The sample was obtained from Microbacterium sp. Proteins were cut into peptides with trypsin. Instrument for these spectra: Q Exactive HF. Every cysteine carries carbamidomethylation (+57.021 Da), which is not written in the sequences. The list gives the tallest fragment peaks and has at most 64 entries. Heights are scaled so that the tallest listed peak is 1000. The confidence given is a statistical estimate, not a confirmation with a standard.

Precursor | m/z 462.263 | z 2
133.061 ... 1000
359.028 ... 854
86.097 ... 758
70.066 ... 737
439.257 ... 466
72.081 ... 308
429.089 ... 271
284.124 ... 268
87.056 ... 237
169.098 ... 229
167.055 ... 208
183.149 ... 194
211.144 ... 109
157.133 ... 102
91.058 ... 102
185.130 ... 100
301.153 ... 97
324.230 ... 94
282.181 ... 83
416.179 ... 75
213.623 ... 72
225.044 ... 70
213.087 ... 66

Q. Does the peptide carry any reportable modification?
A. The answer is no.

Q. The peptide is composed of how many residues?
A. Peptide length = 9 residues.

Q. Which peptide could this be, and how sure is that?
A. LAPLLDPAN
Match confidence: 0.99

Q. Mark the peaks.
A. Imm-P = 70.07, Imm-L/I = 86.10, Imm-N = 87.06, y1 = 133.06, a2 = 157.13, int AP = 169.10, int PL-CO = 183.15, b2 = 185.13, int PL = 211.14, int DP = 213.09, b3 = 282.18, y3-NH3 = 284.12, y3 = 301.15, int PLL = 324.23, y4 = 416.18, int PLLD = 439.26

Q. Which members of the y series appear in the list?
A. y1, y3 and y4.

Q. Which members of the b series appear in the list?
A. b2 and b3.

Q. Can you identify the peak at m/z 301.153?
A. m/z 301.153 is due to y3, that is, the last 3 residues (PAN), charge 1+.

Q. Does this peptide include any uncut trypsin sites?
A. No missed cleavages.